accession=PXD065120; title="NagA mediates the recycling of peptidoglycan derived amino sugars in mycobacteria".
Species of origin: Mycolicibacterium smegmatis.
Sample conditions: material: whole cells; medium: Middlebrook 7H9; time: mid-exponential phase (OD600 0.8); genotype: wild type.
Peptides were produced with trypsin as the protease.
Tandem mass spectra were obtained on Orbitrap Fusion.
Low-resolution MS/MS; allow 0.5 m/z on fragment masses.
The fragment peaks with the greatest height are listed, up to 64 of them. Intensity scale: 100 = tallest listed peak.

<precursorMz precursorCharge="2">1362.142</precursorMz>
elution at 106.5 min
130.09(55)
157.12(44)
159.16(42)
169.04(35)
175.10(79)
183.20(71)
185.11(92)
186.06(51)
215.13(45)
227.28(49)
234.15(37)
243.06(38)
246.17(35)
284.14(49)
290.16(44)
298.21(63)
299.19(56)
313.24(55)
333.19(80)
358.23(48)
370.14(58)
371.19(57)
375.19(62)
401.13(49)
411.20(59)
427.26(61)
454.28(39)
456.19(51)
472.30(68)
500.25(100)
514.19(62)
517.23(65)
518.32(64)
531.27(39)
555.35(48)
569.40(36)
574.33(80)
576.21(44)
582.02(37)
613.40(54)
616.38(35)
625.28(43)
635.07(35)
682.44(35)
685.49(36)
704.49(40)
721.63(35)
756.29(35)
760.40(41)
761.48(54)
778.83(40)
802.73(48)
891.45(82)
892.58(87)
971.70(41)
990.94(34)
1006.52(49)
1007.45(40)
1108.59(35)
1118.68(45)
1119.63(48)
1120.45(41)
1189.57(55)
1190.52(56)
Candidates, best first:
* ALANFLFGDDDALIQIDMGEFHDR	fairly high
Modifications: none
Monoisotopic mass: 2722.2697 Da
Intensity explained: 24%
Cleavages seen: 11 of 23
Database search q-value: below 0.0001
Protein's organism: Mycolicibacterium smegmatis
Assignments:
ion	m/z
b2	185.11
y7	891.45
y4	574.33
y1	175.10
b5	517.23
y3	427.26
b4	370.14
y8	1006.52
y9	1119.63
a2 or y1-H2O	157.12
y2	290.16
y9 13C	1120.45
y6	760.40